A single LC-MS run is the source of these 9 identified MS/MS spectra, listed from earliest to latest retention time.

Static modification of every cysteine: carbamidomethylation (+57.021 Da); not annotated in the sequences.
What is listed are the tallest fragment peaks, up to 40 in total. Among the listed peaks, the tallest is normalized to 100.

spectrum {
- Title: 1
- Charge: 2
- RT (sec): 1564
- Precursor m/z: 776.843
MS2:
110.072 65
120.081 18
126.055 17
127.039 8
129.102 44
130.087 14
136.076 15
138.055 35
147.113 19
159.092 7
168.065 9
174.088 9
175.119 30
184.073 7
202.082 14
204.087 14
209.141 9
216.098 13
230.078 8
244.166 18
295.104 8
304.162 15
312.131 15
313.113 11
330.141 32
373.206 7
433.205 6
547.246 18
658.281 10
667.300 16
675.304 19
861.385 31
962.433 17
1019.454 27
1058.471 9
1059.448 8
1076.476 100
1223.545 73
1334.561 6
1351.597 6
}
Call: NSQFGGTWQNEER [99%]
Monoisotopic mass: 1551.6702 Da
Interpreted peaks:
mz,ion
175.119,y1
304.162,y2
433.205,y3
547.246,y4
675.304,y5
861.385,y6
962.433,y7
1019.454,y8
1076.476,y9
1223.545,y10
1351.597,y11
202.082,b2
330.141,b3
658.281,y5-NH3
1058.471,y9-H2O
1059.448,y9-NH3
667.300,y11-H2O^2
184.073,b2-H2O
312.131,b3-H2O
313.113,b3-NH3
174.088,a2
216.098,int. SQ
120.081,immonium F
159.092,immonium W

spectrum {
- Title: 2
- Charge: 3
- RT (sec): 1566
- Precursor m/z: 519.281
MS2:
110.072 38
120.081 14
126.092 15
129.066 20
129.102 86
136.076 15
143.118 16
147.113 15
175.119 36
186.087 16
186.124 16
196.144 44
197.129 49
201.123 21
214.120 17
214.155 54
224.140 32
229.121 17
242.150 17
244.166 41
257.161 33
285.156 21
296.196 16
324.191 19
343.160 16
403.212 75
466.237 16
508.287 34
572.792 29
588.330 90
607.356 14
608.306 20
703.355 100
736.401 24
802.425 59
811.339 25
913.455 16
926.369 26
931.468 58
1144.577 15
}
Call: QLVAGGVEVDGKPMR [99%]
Monoisotopic mass: 1554.8188 Da
Interpreted peaks:
mz,ion
175.119,y1
403.212,y3
588.330,y5
703.355,y6
802.425,y7
931.468,y8
466.237,y8^2
1144.577,y11
572.792,y11^2
608.306,y12^2
242.150,b2
913.455,y8-H2O
224.140,b2-H2O
324.191,b3-NH3
508.287,b6-H2O
607.356,b7-H2O
736.401,b8-H2O
214.155,a2
129.066,int. AG
186.087,int. AGG
186.124,int. GK
201.123,int. VE-CO
214.120,int. GGV
229.121,int. VE
285.156,int. VAGG
343.160,int. GGVE

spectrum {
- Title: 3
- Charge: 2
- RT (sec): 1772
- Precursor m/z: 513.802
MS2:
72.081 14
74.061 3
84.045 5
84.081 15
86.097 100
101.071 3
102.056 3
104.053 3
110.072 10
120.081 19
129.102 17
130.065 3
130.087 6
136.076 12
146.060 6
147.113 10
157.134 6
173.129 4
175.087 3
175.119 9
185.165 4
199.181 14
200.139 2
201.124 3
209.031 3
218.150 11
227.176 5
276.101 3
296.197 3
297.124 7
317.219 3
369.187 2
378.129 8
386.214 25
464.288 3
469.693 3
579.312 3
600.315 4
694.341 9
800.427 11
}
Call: ILSIVDPNR [95%]
Monoisotopic mass: 1025.5869 Da
Interpreted peaks:
mz,ion
175.119,y1
386.214,y3
600.315,y5
800.427,y7
227.176,b2
369.187,y3-NH3
296.197,b3-H2O
199.181,a2
173.129,int. LS-CO
201.124,int. LS
72.081,immonium V
86.097,immonium L/I

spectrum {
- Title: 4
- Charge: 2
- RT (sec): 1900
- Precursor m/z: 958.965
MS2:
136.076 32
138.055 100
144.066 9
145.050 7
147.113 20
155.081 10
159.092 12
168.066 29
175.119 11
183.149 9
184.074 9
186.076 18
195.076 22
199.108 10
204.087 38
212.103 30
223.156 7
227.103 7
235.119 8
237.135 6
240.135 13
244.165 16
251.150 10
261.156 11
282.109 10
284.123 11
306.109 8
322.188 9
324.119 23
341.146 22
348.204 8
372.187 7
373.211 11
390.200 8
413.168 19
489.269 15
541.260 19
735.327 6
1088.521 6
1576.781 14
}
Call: NPEPTDAGQYELIVENK [90%]
Monoisotopic mass: 1915.9163 Da
Interpreted peaks:
mz,ion
147.113,y1
261.156,y2
390.200,y3
489.269,y4
1576.781,y14
212.103,b2
341.146,b3
372.187,y3-H2O
195.076,b2-NH3
324.119,b3-NH3
136.076,immonium Y

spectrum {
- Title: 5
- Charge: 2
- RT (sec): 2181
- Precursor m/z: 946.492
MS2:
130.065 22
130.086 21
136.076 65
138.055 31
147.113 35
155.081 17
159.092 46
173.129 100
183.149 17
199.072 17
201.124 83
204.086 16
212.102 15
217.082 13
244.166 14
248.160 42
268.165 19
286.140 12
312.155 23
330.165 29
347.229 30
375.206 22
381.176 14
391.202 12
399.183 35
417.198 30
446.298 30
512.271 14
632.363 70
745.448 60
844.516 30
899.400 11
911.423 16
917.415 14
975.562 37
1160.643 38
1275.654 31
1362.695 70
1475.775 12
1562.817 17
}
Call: SLESLSDGQMVLGEVVTK [99%]
Monoisotopic mass: 1890.9608 Da
Interpreted peaks:
mz,ion
147.113,y1
248.160,y2
347.229,y3
446.298,y4
632.363,y6
745.448,y7
844.516,y8
975.562,y9
1160.643,y11
1275.654,y12
1362.695,y13
1475.775,y14
1562.817,y15
201.124,b2
330.165,b3
417.198,b4
917.415,b9
130.086,y1-NH3
312.155,b3-H2O
399.183,b4-H2O
512.271,b5-H2O
173.129,a2
199.072,int. ES-H2O
217.082,int. ES
286.140,int. GEV

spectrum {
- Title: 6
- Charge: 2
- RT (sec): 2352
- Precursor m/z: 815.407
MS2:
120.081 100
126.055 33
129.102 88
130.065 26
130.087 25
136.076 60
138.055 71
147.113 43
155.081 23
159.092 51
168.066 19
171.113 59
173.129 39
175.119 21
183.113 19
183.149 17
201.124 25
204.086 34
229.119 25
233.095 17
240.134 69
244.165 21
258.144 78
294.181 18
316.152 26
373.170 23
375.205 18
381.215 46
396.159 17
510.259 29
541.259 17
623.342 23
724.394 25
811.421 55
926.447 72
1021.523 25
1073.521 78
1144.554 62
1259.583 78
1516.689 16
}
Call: IGSLDAFDSTLESFK [99%]
Monoisotopic mass: 1628.7934 Da
Interpreted peaks:
mz,ion
147.113,y1
294.181,y2
381.215,y3
510.259,y4
623.342,y5
724.394,y6
811.421,y7
926.447,y8
1073.521,y9
1144.554,y10
1259.583,y11
171.113,b2
258.144,b3
129.102,y1-H2O
130.087,y1-NH3
240.134,b3-H2O
173.129,int. SL-CO
183.113,int. SL-H2O
201.124,int. SL
229.119,int. LD
316.152,int. SLD
373.170,int. GSLD
120.081,immonium F

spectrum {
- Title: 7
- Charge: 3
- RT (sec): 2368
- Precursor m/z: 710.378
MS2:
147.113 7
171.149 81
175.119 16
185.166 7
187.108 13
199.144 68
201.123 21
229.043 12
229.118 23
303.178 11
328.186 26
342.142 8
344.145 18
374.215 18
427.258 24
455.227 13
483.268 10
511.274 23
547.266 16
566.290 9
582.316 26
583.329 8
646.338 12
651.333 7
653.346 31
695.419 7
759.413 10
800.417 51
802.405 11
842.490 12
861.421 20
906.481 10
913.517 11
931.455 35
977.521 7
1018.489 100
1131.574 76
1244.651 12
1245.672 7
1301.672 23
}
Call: VVLDVGSGTGILSMFAAHAGAR [99%]
Monoisotopic mass: 2128.1099 Da
Interpreted peaks:
mz,ion
175.119,y1
303.178,y3
374.215,y4
511.274,y5
582.316,y6
653.346,y7
800.417,y8
931.455,y9
1018.489,y10
1131.574,y11
566.290,y11^2
1244.651,y12
1301.672,y13
802.405,y17^2
199.144,b2
427.258,b4
171.149,a2
201.123,int. LS
229.118,int. LD
328.186,int. VLD

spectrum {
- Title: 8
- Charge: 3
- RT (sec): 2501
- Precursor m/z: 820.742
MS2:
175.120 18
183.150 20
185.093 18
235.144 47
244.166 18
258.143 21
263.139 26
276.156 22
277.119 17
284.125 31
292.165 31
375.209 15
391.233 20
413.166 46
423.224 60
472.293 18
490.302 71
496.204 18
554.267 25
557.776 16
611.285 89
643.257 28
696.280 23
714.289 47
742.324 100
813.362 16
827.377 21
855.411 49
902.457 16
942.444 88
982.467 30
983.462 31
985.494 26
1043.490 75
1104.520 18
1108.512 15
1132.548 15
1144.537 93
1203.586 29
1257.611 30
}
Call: VYKVPADETEALTTSLMGMFEK [99%]
Monoisotopic mass: 2459.1964 Da
Interpreted peaks:
mz,ion
276.156,y2
423.224,y3
554.267,y4
611.285,y5
742.324,y6
855.411,y7
942.444,y8
1043.490,y9
1144.537,y10
1257.611,y11
263.139,b2
391.233,b3
490.302,b4
902.457,b8
1132.548,b10
1203.586,b11
258.143,y2-H2O
472.293,b4-H2O
985.494,b9-H2O
557.776,b10-H2O^2
235.144,a2
277.119,int. FE
284.125,int. PAD
292.165,int. YK
413.166,int. PADE
643.257,int. PADETE

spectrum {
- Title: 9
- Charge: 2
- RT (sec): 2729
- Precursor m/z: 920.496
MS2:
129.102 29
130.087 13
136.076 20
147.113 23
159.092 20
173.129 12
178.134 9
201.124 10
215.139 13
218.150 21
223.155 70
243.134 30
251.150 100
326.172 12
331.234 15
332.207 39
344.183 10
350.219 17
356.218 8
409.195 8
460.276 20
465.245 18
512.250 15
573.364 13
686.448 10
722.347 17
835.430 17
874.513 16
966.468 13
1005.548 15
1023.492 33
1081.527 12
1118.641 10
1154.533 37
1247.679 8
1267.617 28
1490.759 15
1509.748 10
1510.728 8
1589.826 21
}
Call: HLVDQELMGMLIELAK [90%]
Monoisotopic mass: 1838.9634 Da
Interpreted peaks:
mz,ion
147.113,y1
218.150,y2
331.234,y3
460.276,y4
573.364,y5
686.448,y6
874.513,y8
1005.548,y9
1118.641,y10
1247.679,y11
1490.759,y13
1589.826,y14
251.150,b2
350.219,b3
465.245,b4
722.347,b6
835.430,b7
966.468,b8
1023.492,b9
512.250,b9^2
1154.533,b10
1267.617,b11
1509.748,b13
129.102,y1-H2O
130.087,y1-NH3
201.124,y2-NH3
332.207,b3-H2O
223.155,a2
215.139,int. EL-CO
243.134,int. EL
356.218,int. LIE

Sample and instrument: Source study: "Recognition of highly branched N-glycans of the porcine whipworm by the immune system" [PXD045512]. Sample: Trichuris suis. The digesting enzyme was trypsin. Source instrument: Q Exactive.